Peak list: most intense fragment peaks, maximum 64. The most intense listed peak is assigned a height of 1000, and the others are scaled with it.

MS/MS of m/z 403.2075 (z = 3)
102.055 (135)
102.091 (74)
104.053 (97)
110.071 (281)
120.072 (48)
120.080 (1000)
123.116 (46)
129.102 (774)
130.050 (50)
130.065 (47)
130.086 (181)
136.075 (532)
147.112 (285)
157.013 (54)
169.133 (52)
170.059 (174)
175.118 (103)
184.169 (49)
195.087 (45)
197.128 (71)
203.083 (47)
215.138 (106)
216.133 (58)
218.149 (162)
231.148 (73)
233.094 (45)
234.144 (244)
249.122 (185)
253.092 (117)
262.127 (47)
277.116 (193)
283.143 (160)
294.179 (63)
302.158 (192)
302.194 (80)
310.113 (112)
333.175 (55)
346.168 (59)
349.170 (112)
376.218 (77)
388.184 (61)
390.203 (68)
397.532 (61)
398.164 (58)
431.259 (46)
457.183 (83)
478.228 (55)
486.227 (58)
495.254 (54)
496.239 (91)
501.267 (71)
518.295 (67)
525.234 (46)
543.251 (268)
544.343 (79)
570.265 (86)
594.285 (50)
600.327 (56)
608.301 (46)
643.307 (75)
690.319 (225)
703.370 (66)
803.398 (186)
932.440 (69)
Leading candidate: KFELFGHDSK
Estimated probability: 0.99
Mods: none | Molecular formula: C56H82N14O16 | Monoisotopic mass: 1206.6033 Da | Precursor error: -2.2 ppm | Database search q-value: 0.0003 | Protein: Ferritin (GXM18_18780, A0ABX6JB43) | Position in protein: 140-149 | Species: Blautia producta | Neutral mass: 1206.601 Da | Residues whose order the peaks leave open: K1-F2
Assignments:
- 102.055: E immonium
- 110.071: H immonium
- 120.080: F immonium
- 129.102: y1-H2O
- 130.086: y1-NH3
- 147.112: y1
- 216.133: y2-H2O
- 234.144: y2
- 310.113: internal-GHD
- 349.170: y3
- 388.184: b3-NH3
- 390.203: internal-FEL
- 397.532: precursor-NH3 3+
- 457.183: internal-FGHD
- 486.227: y4
- 501.267: b4-NH3
- 518.295: b4
- 525.234: y5-H2O
- 543.251: y5
- 690.319: y6
- 803.398: y7
- 932.440: y8

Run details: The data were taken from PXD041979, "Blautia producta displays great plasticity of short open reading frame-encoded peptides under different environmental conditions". Taxonomy: Blautia producta ATCC 27340 = DSM 2950. These conditions combined YCFA or BHI medium, different pH values and supplements (yeast extract, short-chain fatty acids or LPS). Full proteomes and low-molecular-weight fractions (after acidic or basic depletion of large proteins) were analysed by bottom-up proteomics, and two conditions were also analysed by top-down proteomics. The sample: strain: DSM 2950; genome: CP039126; material: cells; time: exponential phase; medium: YCFA; extract: low-molecular-weight fraction, basic depletion (ACN/TEAB). Digestion: trypsin. Fragmented using HCD.